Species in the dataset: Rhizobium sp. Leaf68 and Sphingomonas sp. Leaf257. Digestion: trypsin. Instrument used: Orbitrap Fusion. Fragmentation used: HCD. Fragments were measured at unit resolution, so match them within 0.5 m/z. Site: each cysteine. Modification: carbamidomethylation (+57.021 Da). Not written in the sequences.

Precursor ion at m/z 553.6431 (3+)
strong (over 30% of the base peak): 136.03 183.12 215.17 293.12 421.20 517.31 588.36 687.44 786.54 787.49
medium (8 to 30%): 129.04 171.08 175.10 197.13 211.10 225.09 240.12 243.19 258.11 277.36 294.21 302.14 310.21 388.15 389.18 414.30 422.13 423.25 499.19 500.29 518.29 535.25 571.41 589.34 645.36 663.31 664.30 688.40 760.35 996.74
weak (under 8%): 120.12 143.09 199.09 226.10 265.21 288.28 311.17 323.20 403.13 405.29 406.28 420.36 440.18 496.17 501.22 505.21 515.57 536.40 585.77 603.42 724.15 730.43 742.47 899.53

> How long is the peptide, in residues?
A total of 14 residues.

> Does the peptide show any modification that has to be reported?
No, none to report.

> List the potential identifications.
EIYEQPIVVAQTLR
Chance of being right: 99%

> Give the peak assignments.
136.03 immonium Y | 175.10 y1 | 215.17 a2 | 225.09 b2-H2O | 243.19 b2 | 288.28 y2 | 388.15 b3-H2O | 499.19 y9(2+) or y4-H2O | 517.31 y4 | 518.29 y4 isotope | 535.25 b4 | 588.36 y5 | 589.34 y5 isotope | 645.36 b5-H2O | 663.31 b5 | 664.30 b5 isotope | 687.44 y6 | 688.40 y6 isotope | 760.35 b6 | 786.54 y7 | 787.49 y7 isotope | 899.53 y8 | 996.74 y9